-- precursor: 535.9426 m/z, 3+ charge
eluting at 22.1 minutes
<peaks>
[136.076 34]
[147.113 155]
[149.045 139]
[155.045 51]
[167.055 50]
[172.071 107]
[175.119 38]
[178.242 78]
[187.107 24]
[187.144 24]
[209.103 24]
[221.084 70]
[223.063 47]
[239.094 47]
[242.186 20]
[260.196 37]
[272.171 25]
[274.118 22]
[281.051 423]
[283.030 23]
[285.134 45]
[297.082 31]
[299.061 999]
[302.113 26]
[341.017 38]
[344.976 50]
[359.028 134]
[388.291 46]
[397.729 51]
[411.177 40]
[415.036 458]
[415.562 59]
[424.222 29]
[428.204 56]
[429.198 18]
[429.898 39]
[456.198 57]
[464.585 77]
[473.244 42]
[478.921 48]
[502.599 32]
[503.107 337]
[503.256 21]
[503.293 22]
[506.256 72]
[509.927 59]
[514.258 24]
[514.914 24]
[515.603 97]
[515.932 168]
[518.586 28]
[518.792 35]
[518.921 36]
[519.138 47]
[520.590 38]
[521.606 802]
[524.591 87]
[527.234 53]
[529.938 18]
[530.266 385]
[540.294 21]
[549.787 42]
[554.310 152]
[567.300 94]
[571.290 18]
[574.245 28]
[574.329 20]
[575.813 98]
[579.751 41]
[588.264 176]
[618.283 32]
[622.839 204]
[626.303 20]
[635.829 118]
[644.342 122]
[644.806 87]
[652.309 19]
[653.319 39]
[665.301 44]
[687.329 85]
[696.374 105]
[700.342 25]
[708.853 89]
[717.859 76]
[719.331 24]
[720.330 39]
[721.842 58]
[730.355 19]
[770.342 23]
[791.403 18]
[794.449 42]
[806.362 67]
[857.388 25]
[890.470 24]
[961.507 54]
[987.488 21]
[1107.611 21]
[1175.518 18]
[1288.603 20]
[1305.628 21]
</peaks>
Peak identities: [(147.113, "y1"), (540.294, "y8++"), (575.813, "y9++"), (644.342, "y10++"), (429.898, "y10+++"), (478.921, "y11+++"), (172.071, "b2"), (456.198, "b4"), (527.234, "b5"), (626.303, "b6"), (1175.518, "b10"), (588.264, "b10++"), (1288.603, "b11"), (644.806, "b11++"), (730.355, "b12++"), (567.300, "y9-NH3++"), (635.829, "y10-NH3++"), (155.045, "b2-NH3"), (302.113, "b3-NH3"), (579.751, "b10-NH3++"), (721.842, "b12-NH3++"), (428.204, "a4"), (529.938, "parent-H2O+++"), (530.266, "parent-NH3+++"), (136.076, "imm(Y)")]
Interpretation: GNFHAVYRDDLK[+43.0058]K (confidence 0.70); else GNFHAVYRDDLKK[+43.0058] (confidence 0.20)
The peaks do not settle the modification site.
Taxon: Homo sapiens

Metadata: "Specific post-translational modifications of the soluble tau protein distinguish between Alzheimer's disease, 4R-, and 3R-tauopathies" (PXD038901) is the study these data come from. The analysed material came from Homo sapiens. Sample details: material: post mortem brain cortex. Protein digestion was performed with trypsin. The measurements used Orbitrap Fusion Lumos as the mass spectrometer and HCD for fragmentation.